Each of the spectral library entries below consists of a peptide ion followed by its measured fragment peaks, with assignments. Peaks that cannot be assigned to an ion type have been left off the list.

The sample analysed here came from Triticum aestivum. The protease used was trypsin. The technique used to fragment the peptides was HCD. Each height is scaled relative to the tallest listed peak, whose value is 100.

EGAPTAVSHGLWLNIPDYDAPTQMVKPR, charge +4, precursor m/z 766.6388
136.076	17	immonium Y
159.092	40	immonium W
169.061	14	b2-H2O+
171.113	11	internal AV
175.120	11	y1+
185.092	14	internal PD-CO
187.071	34	b2+
199.109	10	internal PT
200.140	21	internal LN-CO
213.087	49	internal PD
228.135	17	internal LN
258.110	9	b3+
272.173	35	y2+
279.098	8	internal DY
376.154	39	internal PDY
400.268	20	y3+
478.772	25	y8++
499.337	13	y4+
506.586	21	y13+++
514.293	18	y9++
562.214	24	internal PDYDA
630.378	18	y5+
653.339	20	y11++
710.847	10	y12++
758.444	11	y6+
759.376	82	y13++
859.484	11	y7+
956.538	100	y8+
1002.503	21	b11-H2O+
1027.580	38	y9+
1142.603	22	y10+
1188.584	16	b12-H2O+
1305.670	12	y11+
1415.719	14	b14-H2O+
1420.686	10	y12+
1517.742	26	y13+
Probability correct: 99%

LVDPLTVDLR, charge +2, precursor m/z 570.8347
112.087	4	immonium R-NH3
157.109	4	y1-H2O+
158.093	13	y1-NH3+
175.119	100	y1+
185.165	30	a2+
213.160	19	b2+
288.203	17	y2+
328.190	3	b3+
603.348	9	y5+
716.427	6	y6+
813.485	29	y7+
928.511	11	y8+
Probability correct: 98%

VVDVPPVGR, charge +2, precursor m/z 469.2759
112.087	7	immonium R-NH3
158.092	10	y1-NH3+
171.150	75	a2+
175.121	49	y1+
199.145	32	b2+
263.162	15	y5++
314.172	51	b3+
428.264	13	y4+
508.291	14	y5-NH3+
525.316	100	y5+
624.385	36	y6+
739.413	66	y7+
Probability correct: 99%

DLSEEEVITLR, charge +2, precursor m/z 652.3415
158.093	2	y1-NH3+
175.119	18	y1+
187.145	3	internal IT-CO
189.087	11	internal SE-CO
197.128	2	internal IT-H2O
199.072	4	internal SE-H2O
201.124	100	a2+
215.139	4	internal IT
217.082	15	internal SE
229.119	27	b2+
231.098	2	internal EE-CO
241.083	4	internal EE-H2O
259.093	6	internal EE
271.177	2	y2-NH3+
288.203	5	y2+
298.141	11	b3-H2O+
316.151	5	b3+
328.114	2	internal SEE-H2O
340.151	3	internal EEV-H2O
346.125	6	internal SEE
358.162	3	internal EEV
372.226	3	y3-NH3+
389.252	18	y3+
427.181	3	b4-H2O+
475.166	5	internal SEEE
502.337	23	y4+
556.225	2	b5-H2O+
574.235	3	b5+
601.405	23	y5+
712.437	2	y6-H2O+
730.448	29	y6+
841.481	5	y7-H2O+
859.491	41	y7+
970.525	5	y8-H2O+
988.533	21	y8+
1057.551	5	y9-H2O+
1075.566	54	y9+
Probability correct: 99%

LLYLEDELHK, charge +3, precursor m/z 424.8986
110.072	34	immonium H
129.103	24	y1-H2O+
130.087	12	y1-NH3+
136.076	100	immonium Y
147.113	16	y1+
199.181	77	a2+
215.141	4	internal LE-CO
227.176	17	b2+
243.137	4	internal LE
249.161	49	internal LY-CO
251.151	4	internal LH
254.649	2	y4-H2O++
266.161	11	y2-H2O+
277.156	11	internal LY
284.172	20	y2+
358.161	2	internal LED
380.193	2	internal ELH
390.241	3	b3+
397.261	6	y3+
526.298	5	y4+
641.325	11	y5+
752.360	10	y6-H2O+
770.371	24	y6+
883.455	20	y7+
1046.509	3	y8+
Probability correct: 99%